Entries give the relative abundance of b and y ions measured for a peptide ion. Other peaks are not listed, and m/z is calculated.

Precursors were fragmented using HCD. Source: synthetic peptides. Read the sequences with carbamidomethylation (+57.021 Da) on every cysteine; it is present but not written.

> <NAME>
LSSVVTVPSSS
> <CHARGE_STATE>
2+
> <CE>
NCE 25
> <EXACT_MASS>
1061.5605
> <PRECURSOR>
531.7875
No.,mz,rel_int,Annotation
1,106.050,8,y_1
2,193.082,10,y_2
3,201.123,7,b_2
4,280.114,3,y_3
5,288.155,1,b_3
6,377.167,100,y_4
7,387.224,6,b_4
8,476.235,22,y_5
9,486.292,9,b_5
10,577.283,3,y_6
11,587.340,6,b_6
12,676.351,2,y_7
13,686.408,6,b_7

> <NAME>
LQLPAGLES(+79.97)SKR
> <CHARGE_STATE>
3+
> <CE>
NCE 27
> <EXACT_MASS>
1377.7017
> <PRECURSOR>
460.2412
No.,mz,rel_int,Annotation
1,175.119,9,y_1
2,242.150,94,b_2
3,303.214,1,y_2
4,355.234,13,b_3
5,390.246,4,y_3
6,428.700,5,y_7(2+)
7,452.287,2,b_4
8,512.745,100,y_9(2+)
9,557.244,3,y_4
10,569.287,52,y_10(2+)
11,580.345,2,b_6
12,686.287,3,y_5
13,799.371,3,y_6
14,856.392,9,y_7
15,927.430,11,y_8
16,1024.482,7,y_9

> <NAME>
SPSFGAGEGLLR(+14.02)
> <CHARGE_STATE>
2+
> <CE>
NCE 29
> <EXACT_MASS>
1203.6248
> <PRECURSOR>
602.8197
No.,mz,rel_int,Annotation
1,185.092,24,b_2
2,189.135,8,y_1
3,272.124,13,b_3
4,302.219,1,y_2
5,419.193,7,b_4
6,467.261,3,y_9(2+)
7,472.324,13,y_4
8,476.214,4,b_5
9,510.777,3,y_10(2+)
10,547.251,5,b_6
11,559.304,35,y_11(2+)
12,601.367,7,y_5
13,658.388,40,y_6
14,729.425,26,y_7
15,786.447,100,y_8
16,933.515,41,y_9
17,1020.547,47,y_10

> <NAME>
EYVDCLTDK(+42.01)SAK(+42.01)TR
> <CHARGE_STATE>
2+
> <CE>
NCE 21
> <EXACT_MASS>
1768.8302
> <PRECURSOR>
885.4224
No.,mz,rel_int,Annotation
1,175.119,10,y_1
2,276.167,46,y_2
3,293.113,30,b_2
4,392.182,9,b_3
5,446.272,35,y_3
6,507.209,6,b_4
7,517.309,27,y_4
8,604.341,79,y_5
9,689.835,33,y_11(2+)
10,739.369,50,y_12(2+)
11,774.447,35,y_6
12,780.323,9,b_6
13,889.474,54,y_7
14,990.521,100,y_8
15,996.398,8,b_8
16,1103.605,31,y_9
17,1166.503,19,b_9
18,1263.636,23,y_10
19,1378.663,52,y_11

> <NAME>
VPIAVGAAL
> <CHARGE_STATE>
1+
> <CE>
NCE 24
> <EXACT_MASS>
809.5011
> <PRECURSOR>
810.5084
No.,mz,rel_int,Annotation
1,197.128,3,b_2
2,310.213,4,b_3
3,331.198,2,y_4
4,381.250,61,b_4
5,430.266,20,y_5
6,480.318,78,b_5
7,501.303,23,y_6
8,537.340,26,b_6
9,608.377,81,b_7
10,614.387,2,y_7
11,679.414,100,b_8
12,711.440,8,y_8

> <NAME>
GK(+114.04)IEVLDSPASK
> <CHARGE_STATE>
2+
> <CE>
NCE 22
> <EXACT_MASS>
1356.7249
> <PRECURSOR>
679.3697
No.,mz,rel_int,Annotation
1,147.113,5,y_1
2,234.145,6,y_2
3,300.167,49,b_2
4,402.235,18,y_4
5,413.251,52,b_3
6,489.267,27,y_5
7,542.293,18,b_4
8,604.294,26,y_6
9,641.362,37,b_5
10,650.859,17,y_11(2+)
11,717.378,54,y_7
12,754.446,26,b_6
13,816.446,36,y_8
14,869.473,23,b_7
15,945.489,95,y_9
16,956.505,13,b_8
17,1058.573,100,y_10
18,1124.595,4,b_10
19,1211.627,3,b_11

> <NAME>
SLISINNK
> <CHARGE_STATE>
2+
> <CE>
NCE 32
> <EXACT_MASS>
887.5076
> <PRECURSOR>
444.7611
No.,mz,rel_int,Annotation
1,147.113,3,y_1
2,201.123,67,b_2
3,261.156,22,y_2
4,314.207,3,b_3
5,344.703,2,y_6(2+)
6,375.199,40,y_3
7,488.283,24,y_4
8,575.315,100,y_5
9,688.399,73,y_6

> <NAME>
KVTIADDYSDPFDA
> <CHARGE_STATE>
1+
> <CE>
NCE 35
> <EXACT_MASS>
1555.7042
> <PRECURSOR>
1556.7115
No.,mz,rel_int,Annotation
1,228.171,7,b_2
2,329.218,14,b_3
3,352.150,3,y_3
4,442.302,24,b_4
5,449.203,48,y_4
6,513.340,23,b_5
7,564.230,8,y_5
8,628.366,42,b_6
9,743.393,48,b_7
10,906.457,26,b_8
11,993.489,13,b_9
12,1108.516,100,b_10
13,1352.637,3,b_12
14,1467.664,4,b_13

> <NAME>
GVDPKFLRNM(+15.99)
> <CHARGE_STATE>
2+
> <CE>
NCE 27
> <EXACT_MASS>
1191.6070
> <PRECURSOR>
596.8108
No.,mz,rel_int,Annotation
1,157.097,4,b_2
2,166.053,21,y_1
3,272.124,4,b_3
4,412.726,3,y_6(2+)
5,436.197,2,y_3
6,461.252,100,y_7(2+)
7,518.766,9,y_8(2+)
8,549.281,5,y_4
9,644.340,2,b_6
10,696.350,17,y_5
11,824.445,4,y_6
12,921.497,9,y_7
13,1036.524,3,y_8

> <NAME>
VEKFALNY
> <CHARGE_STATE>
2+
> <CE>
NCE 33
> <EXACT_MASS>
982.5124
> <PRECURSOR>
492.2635
No.,mz,rel_int,Annotation
1,182.081,100,y_1
2,229.118,32,b_2
3,296.124,34,y_2
4,344.705,2,b_6(2+)
5,357.213,10,b_3
6,401.727,2,b_7(2+)
7,409.208,11,y_3
8,480.245,2,y_4
9,504.282,19,b_4
10,575.319,55,b_5
11,627.314,7,y_5
12,688.403,31,b_6
13,755.409,44,y_6
14,802.446,10,b_7
15,884.451,21,y_7

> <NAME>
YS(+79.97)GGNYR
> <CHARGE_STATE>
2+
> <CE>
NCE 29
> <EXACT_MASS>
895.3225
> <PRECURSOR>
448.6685
No.,mz,rel_int,Annotation
1,175.119,20,y_1
2,331.069,11,b_2
3,338.182,16,y_2
4,452.225,16,y_3
5,509.247,53,y_4
6,566.268,100,y_5
7,733.266,31,y_6

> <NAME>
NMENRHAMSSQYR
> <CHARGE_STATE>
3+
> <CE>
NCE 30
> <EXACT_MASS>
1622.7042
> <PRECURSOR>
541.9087
No.,mz,rel_int,Annotation
1,175.119,11,y_1
2,246.091,9,b_2
3,391.672,26,b_6(2+)
4,427.190,34,b_7(2+)
5,466.241,6,y_3
6,492.711,10,b_8(2+)
7,536.227,56,b_9(2+)
8,553.273,12,y_4
9,568.275,3,y_9(2+)
10,625.296,41,y_10(2+)
11,640.305,45,y_5
12,689.818,100,y_11(2+)
13,755.338,24,y_12(2+)
14,771.345,33,y_6
15,782.336,12,b_6
16,842.383,16,y_7
17,979.441,3,y_8

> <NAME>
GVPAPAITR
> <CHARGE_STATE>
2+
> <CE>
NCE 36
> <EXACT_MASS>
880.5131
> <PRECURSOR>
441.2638
No.,mz,rel_int,Annotation
1,157.097,4,b_2
2,175.119,10,y_1
3,254.150,2,b_3
4,276.167,4,y_2
5,279.174,57,y_5(2+)
6,314.692,2,y_6(2+)
7,363.219,2,y_7(2+)
8,389.251,14,y_3
9,460.288,27,y_4
10,557.341,100,y_5
11,628.378,19,y_6
12,725.430,30,y_7

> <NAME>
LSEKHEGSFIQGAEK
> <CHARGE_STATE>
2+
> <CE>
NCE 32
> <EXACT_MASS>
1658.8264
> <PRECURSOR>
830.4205
No.,mz,rel_int,Annotation
1,147.113,31,y_1
2,201.123,9,b_2
3,276.155,27,y_2
4,347.193,12,y_3
5,404.214,64,y_4
6,458.261,6,b_4
7,532.273,28,y_5
8,601.794,59,y_11(2+)
9,645.357,20,y_6
10,665.841,27,y_12(2+)
11,724.362,38,b_6
12,757.368,10,b_14(2+)
13,773.878,11,y_14(2+)
14,868.416,9,b_8
15,879.457,12,y_8
16,936.479,75,y_9
17,1015.484,10,b_9
18,1065.521,87,y_10
19,1128.568,16,b_10
20,1202.580,100,y_11
21,1256.627,20,b_11
22,1330.675,6,y_12